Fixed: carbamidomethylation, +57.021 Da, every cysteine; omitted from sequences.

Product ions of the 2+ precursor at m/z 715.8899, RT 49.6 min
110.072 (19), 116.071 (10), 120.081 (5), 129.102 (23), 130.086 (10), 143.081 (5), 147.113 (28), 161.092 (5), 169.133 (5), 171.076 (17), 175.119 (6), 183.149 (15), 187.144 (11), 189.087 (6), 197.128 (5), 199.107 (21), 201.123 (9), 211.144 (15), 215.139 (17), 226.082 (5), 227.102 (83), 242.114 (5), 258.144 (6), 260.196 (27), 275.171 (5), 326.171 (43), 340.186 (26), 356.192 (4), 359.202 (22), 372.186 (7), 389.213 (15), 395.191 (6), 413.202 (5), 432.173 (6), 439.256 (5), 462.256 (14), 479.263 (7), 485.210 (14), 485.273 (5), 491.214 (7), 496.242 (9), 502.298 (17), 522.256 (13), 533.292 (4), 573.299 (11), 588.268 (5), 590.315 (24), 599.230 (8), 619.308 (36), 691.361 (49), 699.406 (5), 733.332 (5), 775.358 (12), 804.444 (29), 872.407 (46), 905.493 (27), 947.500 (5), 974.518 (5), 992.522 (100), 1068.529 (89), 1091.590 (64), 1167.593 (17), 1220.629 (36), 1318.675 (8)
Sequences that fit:
- IPEVSTITGASDIK (0.99)
Chemical formula: C62H107N15O23
Error: -0.8 ppm
Matched intensity: 61%
Bonds covered: 11 of 13
Protein: Dynactin subunit 1 (A0A3Q0KPL2)
Observed mass: 1429.765 Da
Stretches of unproven order: I1-P2, S11-D12
Annotation: 129.102 y1-H2O, 130.086 y1-NH3, 147.113 y1, 161.092 internal ST-CO, 171.076 internal ST-H2O, 183.149 a2, 187.144 internal TI-CO, 189.087 internal ST, 197.128 internal TI-H2O, 199.107 internal PE-CO, 211.144 b2, 215.139 internal TI, 227.102 internal PE, 260.196 y2, 326.171 internal PEV, 340.186 b3, 413.202 internal PEVS, 439.256 b4, 462.256 y4, 533.292 y5, 590.315 y6, 691.361 y7, 804.444 y8, 905.493 y9, 974.518 y10-H2O, 992.522 y10, 1091.590 y11, 1220.629 y12

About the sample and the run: Species: Schistosoma mansoni. Conditions of this sample: material: esophageal fragment of adult worm; time: adult, 45 days after mouse infection. Enzyme: trypsin. The data come from Q Exactive HF.